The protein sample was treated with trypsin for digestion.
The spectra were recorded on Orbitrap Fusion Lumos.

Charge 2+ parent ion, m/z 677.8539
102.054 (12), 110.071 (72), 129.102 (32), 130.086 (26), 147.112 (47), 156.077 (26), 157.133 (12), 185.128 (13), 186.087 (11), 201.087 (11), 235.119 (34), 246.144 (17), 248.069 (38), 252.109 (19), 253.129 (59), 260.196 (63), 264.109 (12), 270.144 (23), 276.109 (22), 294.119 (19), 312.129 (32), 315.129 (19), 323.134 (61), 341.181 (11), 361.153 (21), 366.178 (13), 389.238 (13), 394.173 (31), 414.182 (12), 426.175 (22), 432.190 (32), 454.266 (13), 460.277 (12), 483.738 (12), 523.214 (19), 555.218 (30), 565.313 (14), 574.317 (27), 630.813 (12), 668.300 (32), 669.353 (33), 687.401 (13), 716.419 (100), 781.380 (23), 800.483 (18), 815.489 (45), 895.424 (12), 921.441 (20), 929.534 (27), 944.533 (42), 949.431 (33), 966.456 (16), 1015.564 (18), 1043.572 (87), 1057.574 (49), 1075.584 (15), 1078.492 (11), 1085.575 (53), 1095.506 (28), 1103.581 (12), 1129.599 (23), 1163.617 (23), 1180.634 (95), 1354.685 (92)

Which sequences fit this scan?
{"SSHNELLNAEIK": "very high"}

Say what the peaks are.
147.112 (y1) | 260.196 (y2) | 389.238 (y3) | 460.277 (y4) | 574.317 (y5) | 687.401 (y6) | 800.483 (y7) | 929.534 (y8) | 1043.572 (y9) | 1180.634 (y10) | 312.129 (b3) | 426.175 (b4) | 555.218 (b5) | 668.300 (b6) | 781.380 (b7) | 895.424 (b8) | 966.456 (b9) | 483.738 (b9²⁺) | 1095.506 (b10) | 129.102 (y1-H2O) | 130.086 (y1-NH3) | 1163.617 (y10-NH3) | 294.119 (b3-H2O) | 949.431 (b9-NH3) | 1078.492 (b10-NH3) | 1354.685 (prec) | 186.087 (int. NA) | 201.087 (int. AE) | 252.109 (int. HN) | 315.129 (int. NAE) | 102.054 (Imm-E) | 110.071 (Imm-H)

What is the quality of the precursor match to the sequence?
Since the calculated m/z is 677.8517, the error works out to +3.2 ppm.

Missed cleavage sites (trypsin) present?
Missed sites: 0.

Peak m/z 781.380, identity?
At m/z 781.380 the ion is b7, which denotes the first 7 residues (SSHNELL), charge 1+.